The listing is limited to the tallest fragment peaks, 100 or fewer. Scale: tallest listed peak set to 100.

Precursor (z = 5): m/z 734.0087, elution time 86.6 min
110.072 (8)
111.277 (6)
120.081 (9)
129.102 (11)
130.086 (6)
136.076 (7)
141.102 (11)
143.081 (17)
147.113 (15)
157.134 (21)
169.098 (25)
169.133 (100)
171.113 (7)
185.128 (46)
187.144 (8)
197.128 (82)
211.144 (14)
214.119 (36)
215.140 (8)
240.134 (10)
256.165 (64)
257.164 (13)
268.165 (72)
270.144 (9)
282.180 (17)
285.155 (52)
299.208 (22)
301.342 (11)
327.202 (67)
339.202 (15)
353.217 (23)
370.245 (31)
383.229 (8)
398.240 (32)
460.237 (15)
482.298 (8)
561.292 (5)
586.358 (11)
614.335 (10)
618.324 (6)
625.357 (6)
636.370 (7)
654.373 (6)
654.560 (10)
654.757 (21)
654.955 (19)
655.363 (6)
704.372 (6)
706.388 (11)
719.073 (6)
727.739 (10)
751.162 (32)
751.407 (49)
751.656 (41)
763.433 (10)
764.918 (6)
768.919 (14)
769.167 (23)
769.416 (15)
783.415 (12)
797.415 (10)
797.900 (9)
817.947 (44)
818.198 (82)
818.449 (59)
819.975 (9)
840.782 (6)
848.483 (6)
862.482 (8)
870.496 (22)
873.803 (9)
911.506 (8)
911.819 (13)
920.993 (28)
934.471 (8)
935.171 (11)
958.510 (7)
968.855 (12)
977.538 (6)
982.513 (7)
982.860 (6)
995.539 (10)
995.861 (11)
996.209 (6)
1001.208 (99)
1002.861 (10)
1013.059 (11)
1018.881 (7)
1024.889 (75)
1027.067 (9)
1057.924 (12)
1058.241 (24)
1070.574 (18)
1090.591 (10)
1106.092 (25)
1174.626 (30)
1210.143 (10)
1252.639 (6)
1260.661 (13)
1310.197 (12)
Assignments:
* 1001.208 = y30+++
* 1024.889 = y31+++
* 268.165 = APV internal
* 327.202 = b4
* 256.165 = b3
* 285.155 = AAAA internal
* 185.128 = b2
* 214.119 = AAA internal
* 398.240 = b5
* 370.245 = a5
* 1174.626 = y23++
* 920.993 = y18++
* 1106.092 = y22++
* 299.208 = a4
* 157.134 = a2
* 1070.574 = y21++
* 282.180 = AIP internal
* 147.113 = y1
* 339.202 = AAPV internal
* 1260.661 = y25++
* 783.415 = y23+++
* 1310.197 = y26++
* 968.855 = y29+++
* 1057.924 = y32+++
* 586.358 = y6
* 935.171 = y28+++
* 129.102 = y1-H2O
* 1013.059 = y20++
* 1210.143 = y24++
* 240.134 = AAP internal
* 614.335 = y18+++
* 873.803 = y26+++
* 270.144 = APT internal
* 110.072 = immonium H
* 383.229 = PTAI internal
* 911.506 = y27+++
* 482.298 = PTAIV internal
* 130.086 = y1-NH3
* 840.782 = y25+++
* 977.538 = y19++
Top hit: LAAAAPVAPTAIVTAHADAIPTVEATAARRSN[+0.9840]GLPATK
Probability: 80%
Competing matches: none in contention
Neutral mass: 3665.007 Da

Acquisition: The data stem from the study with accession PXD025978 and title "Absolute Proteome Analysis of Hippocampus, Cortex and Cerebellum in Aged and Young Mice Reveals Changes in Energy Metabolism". Derived from Mus musculus. The sample: strain: C57BL/10J; extract: SDS lysate, MED FASP LysC and trypsin digest. Peptides were produced with trypsin as the protease. Acquisition: HCD on Q Exactive HF.